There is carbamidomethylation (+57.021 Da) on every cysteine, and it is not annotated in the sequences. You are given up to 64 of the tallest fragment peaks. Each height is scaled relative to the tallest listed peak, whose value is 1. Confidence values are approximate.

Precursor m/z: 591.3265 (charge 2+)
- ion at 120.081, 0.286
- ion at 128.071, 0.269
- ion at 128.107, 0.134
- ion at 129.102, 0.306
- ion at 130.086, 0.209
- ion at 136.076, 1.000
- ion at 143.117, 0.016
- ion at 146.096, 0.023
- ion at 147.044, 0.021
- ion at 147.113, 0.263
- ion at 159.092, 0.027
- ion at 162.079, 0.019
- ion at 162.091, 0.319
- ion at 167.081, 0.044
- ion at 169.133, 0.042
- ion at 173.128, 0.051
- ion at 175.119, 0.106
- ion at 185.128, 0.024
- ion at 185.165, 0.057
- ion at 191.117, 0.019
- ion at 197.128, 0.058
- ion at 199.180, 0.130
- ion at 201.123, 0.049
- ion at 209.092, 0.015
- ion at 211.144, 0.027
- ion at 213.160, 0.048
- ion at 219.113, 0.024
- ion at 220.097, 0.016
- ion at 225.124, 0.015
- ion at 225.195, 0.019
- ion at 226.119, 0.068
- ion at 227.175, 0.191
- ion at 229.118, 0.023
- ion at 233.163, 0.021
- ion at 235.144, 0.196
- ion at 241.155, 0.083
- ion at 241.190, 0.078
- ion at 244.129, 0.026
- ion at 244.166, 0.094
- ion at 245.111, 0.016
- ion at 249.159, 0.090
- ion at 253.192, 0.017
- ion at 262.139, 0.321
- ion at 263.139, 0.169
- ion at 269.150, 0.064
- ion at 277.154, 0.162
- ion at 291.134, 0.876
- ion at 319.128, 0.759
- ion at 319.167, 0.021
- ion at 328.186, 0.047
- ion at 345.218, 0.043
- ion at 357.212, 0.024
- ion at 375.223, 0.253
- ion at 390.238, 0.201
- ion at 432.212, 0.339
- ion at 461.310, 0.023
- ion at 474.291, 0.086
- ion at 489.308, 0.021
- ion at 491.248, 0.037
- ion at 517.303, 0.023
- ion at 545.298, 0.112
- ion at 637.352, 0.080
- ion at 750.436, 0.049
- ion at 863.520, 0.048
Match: (+26.02)-YELIYVLDK
Confidence in the match: 85%
Modified residues: an acetaldehyde adduct on the N-terminus; Theoretical neutral mass: 1180.6380 Da; Precursor mass error: +0.4 ppm; Explained intensity: 79%; Cleavages seen: 7 of 8; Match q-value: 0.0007
What each peak is:
- ion at 120.081, 0.286 = ?
- ion at 128.071, 0.269 = ?
- ion at 128.107, 0.134 = ?
- ion at 129.102, 0.306 = y1-H2O
- ion at 130.086, 0.209 = y1-NH3
- ion at 136.076, 1.000 = immonium Y
- ion at 143.117, 0.016 = ?
- ion at 146.096, 0.023 = ?
- ion at 147.044, 0.021 = ?
- ion at 147.113, 0.263 = y1
- ion at 159.092, 0.027 = ?
- ion at 162.079, 0.019 = ?
- ion at 162.091, 0.319 = a1
- ion at 167.081, 0.044 = ?
- ion at 169.133, 0.042 = ?
- ion at 173.128, 0.051 = ?
- ion at 175.119, 0.106 = ?
- ion at 185.128, 0.024 = ?
- ion at 185.165, 0.057 = int(VL-CO)
- ion at 191.117, 0.019 = ?
- ion at 197.128, 0.058 = ?
- ion at 199.180, 0.130 = int(LI-CO)
- ion at 201.123, 0.049 = int(LD-CO)
- ion at 209.092, 0.015 = ?
- ion at 211.144, 0.027 = ?
- ion at 213.160, 0.048 = int(VL)
- ion at 219.113, 0.024 = ?
- ion at 220.097, 0.016 = ?
- ion at 225.124, 0.015 = ?
- ion at 225.195, 0.019 = ?
- ion at 226.119, 0.068 = ?
- ion at 227.175, 0.191 = int(LI)
- ion at 229.118, 0.023 = int(LD)
- ion at 233.163, 0.021 = ?
- ion at 235.144, 0.196 = int(YV-CO)
- ion at 241.155, 0.083 = ?
- ion at 241.190, 0.078 = ?
- ion at 244.129, 0.026 = y2-H2O
- ion at 244.166, 0.094 = ?
- ion at 245.111, 0.016 = y2-NH3
- ion at 249.159, 0.090 = int(IY-CO)
- ion at 253.192, 0.017 = ?
- ion at 262.139, 0.321 = y2
- ion at 263.139, 0.169 = int(YV)
- ion at 269.150, 0.064 = ?
- ion at 277.154, 0.162 = int(IY)
- ion at 291.134, 0.876 = a2
- ion at 319.128, 0.759 = b2
- ion at 319.167, 0.021 = ?
- ion at 328.186, 0.047 = int(VLD)
- ion at 345.218, 0.043 = ?
- ion at 357.212, 0.024 = y3-H2O
- ion at 375.223, 0.253 = y3
- ion at 390.238, 0.201 = int(LIY)
- ion at 432.212, 0.339 = b3
- ion at 461.310, 0.023 = ?
- ion at 474.291, 0.086 = y4
- ion at 489.308, 0.021 = int(LIYV)
- ion at 491.248, 0.037 = int(YVLD)
- ion at 517.303, 0.023 = a4
- ion at 545.298, 0.112 = b4
- ion at 637.352, 0.080 = y5
- ion at 750.436, 0.049 = y6
- ion at 863.520, 0.048 = y7

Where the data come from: The digest was prepared with trypsin. Measurements were performed with Q Exactive as the instrument.